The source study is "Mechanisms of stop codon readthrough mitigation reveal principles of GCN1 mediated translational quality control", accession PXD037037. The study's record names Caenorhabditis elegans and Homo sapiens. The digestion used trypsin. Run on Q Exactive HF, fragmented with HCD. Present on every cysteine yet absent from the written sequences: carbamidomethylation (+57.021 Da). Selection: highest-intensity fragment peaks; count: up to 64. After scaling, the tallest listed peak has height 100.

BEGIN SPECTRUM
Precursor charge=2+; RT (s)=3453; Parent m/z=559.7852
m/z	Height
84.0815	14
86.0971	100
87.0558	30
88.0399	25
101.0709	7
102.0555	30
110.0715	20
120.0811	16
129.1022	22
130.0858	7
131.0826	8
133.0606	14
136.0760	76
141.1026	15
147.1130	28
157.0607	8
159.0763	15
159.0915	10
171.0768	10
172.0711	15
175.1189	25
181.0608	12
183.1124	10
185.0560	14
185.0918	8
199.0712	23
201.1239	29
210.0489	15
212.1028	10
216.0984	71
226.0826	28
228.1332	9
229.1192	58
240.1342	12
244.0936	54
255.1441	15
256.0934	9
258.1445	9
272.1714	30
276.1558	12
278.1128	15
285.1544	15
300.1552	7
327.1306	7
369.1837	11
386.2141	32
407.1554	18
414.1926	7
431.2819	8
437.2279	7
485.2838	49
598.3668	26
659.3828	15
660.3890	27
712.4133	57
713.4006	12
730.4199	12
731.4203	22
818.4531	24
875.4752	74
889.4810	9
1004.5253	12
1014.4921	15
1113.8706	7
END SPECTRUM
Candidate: NEYNIVNPR
Match confidence: 99%
Could also be: none
Chemical formula: C48H75N15O16; Calculated monoisotopic mass: 1117.5516 Da; Mass error: +3.8 ppm; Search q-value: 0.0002; Neutral mass: 1117.556 Da; Order taken from the database: none
Identified fragments:
  86.10 imm(L/I)
  87.06 a1
  102.06 imm(E)
  136.08 imm(Y)
  175.12 y1
  212.10 int. NP
  216.10 a2
  226.08 b2-H2O
  228.13 int. NI
  244.09 b2
  255.14 y2-NH3
  272.17 y2
  278.11 int. YN
  369.18 y3-NH3
  386.21 y3
  407.16 b3
  485.28 y4
  598.37 y5
  712.41 y6
  875.48 y7
  1004.53 y8